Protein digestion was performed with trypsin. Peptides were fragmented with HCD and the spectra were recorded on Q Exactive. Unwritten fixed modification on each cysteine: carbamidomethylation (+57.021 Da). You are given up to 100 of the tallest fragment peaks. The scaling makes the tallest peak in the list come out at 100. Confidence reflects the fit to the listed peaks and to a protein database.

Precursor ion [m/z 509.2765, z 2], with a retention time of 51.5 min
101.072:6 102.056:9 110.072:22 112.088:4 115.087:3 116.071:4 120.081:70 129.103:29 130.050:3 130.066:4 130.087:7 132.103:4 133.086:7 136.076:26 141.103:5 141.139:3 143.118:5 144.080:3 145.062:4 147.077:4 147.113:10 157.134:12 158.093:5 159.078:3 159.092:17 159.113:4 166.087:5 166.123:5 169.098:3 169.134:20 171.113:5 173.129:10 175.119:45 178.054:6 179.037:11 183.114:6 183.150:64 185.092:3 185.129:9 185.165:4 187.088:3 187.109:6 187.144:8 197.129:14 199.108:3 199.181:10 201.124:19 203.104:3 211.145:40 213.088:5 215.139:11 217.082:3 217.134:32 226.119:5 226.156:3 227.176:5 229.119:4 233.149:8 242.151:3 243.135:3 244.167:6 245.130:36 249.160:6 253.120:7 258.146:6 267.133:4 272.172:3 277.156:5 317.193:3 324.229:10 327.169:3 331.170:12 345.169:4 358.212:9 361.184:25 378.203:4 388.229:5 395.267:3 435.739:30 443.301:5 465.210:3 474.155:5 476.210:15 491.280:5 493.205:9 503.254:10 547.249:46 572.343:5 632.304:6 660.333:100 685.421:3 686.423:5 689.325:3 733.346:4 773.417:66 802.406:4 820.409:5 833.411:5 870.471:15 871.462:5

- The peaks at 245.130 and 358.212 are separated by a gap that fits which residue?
  The match is leucine or isoleucine (L/I): gap 113.082, residue mass 113.084.

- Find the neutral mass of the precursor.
  Mass (neutral) 1016.538 Da, computed as (m/z − 1.00728) × 2.

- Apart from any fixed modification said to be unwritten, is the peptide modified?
  Modifications to report: none.

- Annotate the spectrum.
  y6+ 660.333, F immonium 120.081, y7+ 773.417, internal PI-CO 183.150, y5+ 547.249, y1+ 175.119, internal PI 211.145, b2+ 245.130, a2+ 217.134, y8++ 435.739, y3+ 361.184, y4+ 476.210, y8+ 870.471, internal LA-CO 157.134, internal PIL 324.229, internal IL-CO 199.181, b3+ 358.212, internal LA 185.129, internal IL 227.176, y1-NH3+ 158.093, R-NH3 immonium 112.088, y7-H2O++ 378.203, internal PILA 395.267

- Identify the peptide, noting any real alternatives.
  FPILADADR
P(correct): 99%

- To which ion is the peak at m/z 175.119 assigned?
  m/z 175.119 is due to y1+, that is, the last residue (R), charge 1+.

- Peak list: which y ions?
  y1, y3, y4, y5, y6, y7 and y8.

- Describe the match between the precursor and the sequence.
  The calculated m/z comes out at 509.2718, for an error of +9.2 ppm.

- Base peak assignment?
  You are looking at y6+ at m/z 660.333, which corresponds to the last 6 residues (LADADR), charge 1+.